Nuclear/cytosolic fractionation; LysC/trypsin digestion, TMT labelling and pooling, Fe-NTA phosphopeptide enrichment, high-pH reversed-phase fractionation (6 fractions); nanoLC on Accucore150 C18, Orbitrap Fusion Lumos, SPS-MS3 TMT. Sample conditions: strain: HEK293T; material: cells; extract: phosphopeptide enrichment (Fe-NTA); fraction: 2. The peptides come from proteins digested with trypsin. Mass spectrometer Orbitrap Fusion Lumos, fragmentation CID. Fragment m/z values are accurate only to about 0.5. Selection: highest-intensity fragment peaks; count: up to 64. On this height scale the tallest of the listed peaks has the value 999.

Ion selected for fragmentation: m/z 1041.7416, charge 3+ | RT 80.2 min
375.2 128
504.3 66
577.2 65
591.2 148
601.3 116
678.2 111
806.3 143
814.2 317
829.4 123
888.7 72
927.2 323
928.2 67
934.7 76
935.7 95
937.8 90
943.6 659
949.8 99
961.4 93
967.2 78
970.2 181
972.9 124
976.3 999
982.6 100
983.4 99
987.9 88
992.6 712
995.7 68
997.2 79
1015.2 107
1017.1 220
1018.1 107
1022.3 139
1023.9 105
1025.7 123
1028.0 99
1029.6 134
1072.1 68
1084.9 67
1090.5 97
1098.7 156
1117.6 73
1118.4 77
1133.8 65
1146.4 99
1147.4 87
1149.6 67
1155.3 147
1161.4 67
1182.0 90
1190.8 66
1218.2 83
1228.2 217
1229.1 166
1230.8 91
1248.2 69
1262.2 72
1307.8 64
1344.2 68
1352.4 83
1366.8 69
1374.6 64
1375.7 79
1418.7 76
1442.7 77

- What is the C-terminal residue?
  Arginine (R)

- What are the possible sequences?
  [Acetyl]-M[Oxidation]EDT[Phospho]QAIDWDVEEEEETEQSSESLR [95%]

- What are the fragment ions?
  375.2 y3 | 504.3 y4 | 591.2 y5 | 678.2 y6 | 806.3 y7 | 1098.7 y18^2+ | 1155.3 y19^2+ | 1190.8 y20^2+ | 814.2 b6 | 927.2 b7 | 1228.2 b9 | 1146.4 y19-H2O^2+ | 1182.0 y20-H2O^2+ | 928.2 b7 M+1 | 1229.1 b9 M+1